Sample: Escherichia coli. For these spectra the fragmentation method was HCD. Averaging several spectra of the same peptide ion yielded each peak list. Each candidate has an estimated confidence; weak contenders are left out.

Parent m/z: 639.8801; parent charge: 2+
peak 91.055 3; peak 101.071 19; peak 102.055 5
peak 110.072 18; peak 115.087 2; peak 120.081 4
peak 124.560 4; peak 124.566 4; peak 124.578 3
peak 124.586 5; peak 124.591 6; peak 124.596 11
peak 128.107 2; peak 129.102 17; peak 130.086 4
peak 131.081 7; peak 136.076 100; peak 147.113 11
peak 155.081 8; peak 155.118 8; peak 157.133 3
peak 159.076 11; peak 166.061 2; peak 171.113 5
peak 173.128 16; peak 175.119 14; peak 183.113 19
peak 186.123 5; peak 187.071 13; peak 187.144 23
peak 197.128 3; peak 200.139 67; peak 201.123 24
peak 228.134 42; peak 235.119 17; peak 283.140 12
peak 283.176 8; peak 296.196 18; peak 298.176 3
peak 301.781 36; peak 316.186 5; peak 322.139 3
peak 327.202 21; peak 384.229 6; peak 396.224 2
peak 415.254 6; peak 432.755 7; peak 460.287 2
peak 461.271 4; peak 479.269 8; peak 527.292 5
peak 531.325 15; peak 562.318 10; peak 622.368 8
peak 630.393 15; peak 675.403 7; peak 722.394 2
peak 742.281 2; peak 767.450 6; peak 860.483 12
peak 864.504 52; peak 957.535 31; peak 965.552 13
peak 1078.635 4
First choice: VTITPHVAAITR
ID confidence: 0.99
Elemental formula: C57H99N17O16
Bonds covered: 8 of 11
Protein: Glyoxylate/hydroxypyruvate reductase A (ghrA, P75913)
Protein positions: 270-281
Order not fixed by the main ion series: V1-T2, A9-T11
Assignments: 110.072 is immonium H; 173.128 is a2; 175.119 is y1; 183.113 is b2-H2O; 201.123 is b2; 296.196 is b3-H2O; 298.176 is internal TIT-H2O; 316.186 is internal TIT; 384.229 is y7 2+; 415.254 is b4; 432.755 is y8 2+; 460.287 is y4; 531.325 is y5; 630.393 is y6; 767.450 is y7; 864.504 is y8; 965.552 is y9; 1078.635 is y10